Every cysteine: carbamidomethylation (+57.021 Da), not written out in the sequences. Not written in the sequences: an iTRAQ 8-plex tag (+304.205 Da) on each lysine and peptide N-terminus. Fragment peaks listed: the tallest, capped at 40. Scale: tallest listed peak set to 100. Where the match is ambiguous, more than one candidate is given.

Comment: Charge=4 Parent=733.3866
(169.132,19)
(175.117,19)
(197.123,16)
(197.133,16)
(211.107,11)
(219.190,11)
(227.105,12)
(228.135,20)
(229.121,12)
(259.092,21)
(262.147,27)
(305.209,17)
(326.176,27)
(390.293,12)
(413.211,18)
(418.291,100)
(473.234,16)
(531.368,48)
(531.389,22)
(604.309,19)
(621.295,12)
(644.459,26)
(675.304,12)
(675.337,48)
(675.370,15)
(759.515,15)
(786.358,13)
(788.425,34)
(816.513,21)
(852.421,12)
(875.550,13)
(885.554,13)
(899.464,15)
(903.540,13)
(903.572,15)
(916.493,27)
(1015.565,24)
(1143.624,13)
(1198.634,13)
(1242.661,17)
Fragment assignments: 418.291 = b1, 675.337 = y6, 788.425 = y7, 262.147 = y2, 916.493 = y8, 644.459 = b3, 1015.565 = y9, 531.389 = b2, 816.513 = b5, 228.135 = int VQ, 175.117 = y1, 604.309 = y5, 1242.661 = y11, 473.234 = y4-NH3, 899.464 = y8-NH3, 903.540 = b6, 875.550 = a6, 1143.624 = y10
Candidates:
#1 IILDGSPESPVEFVQVQIANVESR, 0.99
Mods: only the fixed ones | Chemical formula: C123[13C]7H212N33[15N]O42 | Precursor mass error: -18.1 ppm | Intensity explained: 57% | Backbone bonds with an ion: 14 of 23 | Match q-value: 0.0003 | Precursor neutral mass: 2929.517 Da | Order taken from the database: D4-G5, P7-F13, N20-E22

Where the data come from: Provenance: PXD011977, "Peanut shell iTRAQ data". This one is from Arachis hypogaea. Sample details: run type: fraction series; material: shell; extract: high-pH reversed-phase peptide fraction; itraq channels: mixed treatment conditions. Proteolysis: trypsin. The mass spectrometer was TripleTOF 5600.